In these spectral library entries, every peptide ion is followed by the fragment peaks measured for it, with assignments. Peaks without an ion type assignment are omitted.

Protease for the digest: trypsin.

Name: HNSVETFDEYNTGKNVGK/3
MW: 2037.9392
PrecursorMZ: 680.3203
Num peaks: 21
147.112 64 y1
186.123 22 y2-H2O
204.134 63 y2
235.080 18 b2-NH3
252.109 80 b2
409.233 25 y8^2+
417.246 19 y4
438.210 16 b4
555.279 21 y10^2+
567.252 79 b5
602.355 68 y6
650.284 61 b6-H2O
668.301 59 b6
674.651 49 precursor-NH3^3+
703.408 64 y7
817.445 73 y8
930.391 85 b8
980.499 57 y9
1059.436 100 b9
1222.492 19 b10
1224.566 55 y11
Reliability: 99%

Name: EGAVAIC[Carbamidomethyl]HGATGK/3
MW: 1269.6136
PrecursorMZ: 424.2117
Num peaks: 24
101.108 5 imm K
102.055 26 a1
110.071 18 imm H
129.102 100 y1-H2O
130.086 30 y1-NH3
133.043 18 imm C(cam)
147.113 66 y1
159.075 6 a2
169.061 15 b2-H2O
186.126 6 y2-H2O
204.135 13 y2
258.110 4 b3
339.164 13 b4-H2O
356.666 5 y7-H2O^2+
357.162 12 y7-NH3^2+
365.668 50 y7^2+
376.221 5 y4
422.211 27 y8^2+
433.241 41 y5
457.728 87 y9^2+
507.262 13 y10^2+
562.282 39 y12-H2O^2+
570.295 31 y6
730.332 38 y7
Reliability: 99%

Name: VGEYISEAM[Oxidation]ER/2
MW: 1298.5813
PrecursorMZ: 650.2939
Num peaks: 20
102.055 22 imm E
129.102 85 a2
136.075 53 imm Y
157.097 41 b2
175.119 43 y1
258.144 29 a3
286.139 54 b3
350.134 33 internal-GEY
421.209 16 a4
449.205 20 b4
458.234 10 y4-CH4SO
463.217 11 internal-GEYI
522.233 21 y4
674.310 52 y6-CH4SO
738.307 100 y6
787.395 25 y7-CH4SO
851.390 52 y7
950.456 17 y8-CH4SO
1014.452 26 y8
1200.518 12 y10
Reliability: 90%

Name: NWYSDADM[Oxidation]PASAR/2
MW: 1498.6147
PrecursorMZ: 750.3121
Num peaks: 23
136.076 54 imm Y
159.091 27 imm W
175.118 35 y1
246.155 7 y2
273.134 100 a2
283.116 8 b2-H2O
284.101 12 b2-NH3
301.129 54 b2
333.188 4 y3
464.191 28 b3
501.277 32 y5
584.310 20 y6-CH4SO
648.309 21 y6
699.341 6 y7-CH4SO
763.340 13 y7
770.373 8 y8-CH4SO
834.376 18 y8
885.403 12 y9-CH4SO
949.405 13 y9
972.436 36 y10-CH4SO
1036.438 46 y10
1135.494 33 y11-CH4SO
1199.501 40 y11
Reliability: 99%

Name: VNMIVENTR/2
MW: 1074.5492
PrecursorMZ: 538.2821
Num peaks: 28
84.045 8 imm E-H2O
86.097 99 imm L/I
87.056 3 imm N
102.055 6 imm E
104.053 13 imm M
112.087 2 imm R-NH3
175.119 15 y1
185.165 42 internal-IV-CO
186.123 9 a2
197.092 18 b2-NH3
213.159 26 internal-IV
214.118 96 b2
217.137 14 internal-MI-CO
218.095 7 internal-NM-CO
245.131 7 internal-MI
246.090 8 internal-NM
276.166 2 y2
328.132 11 b3-NH3
345.159 28 b3
359.175 5 internal-NMI
390.209 10 y3
458.241 2 b4
519.251 28 y4
601.295 3 y5-NH3
618.321 100 y5
731.404 49 y6
862.447 55 y7
976.483 9 y8
Reliability: 99%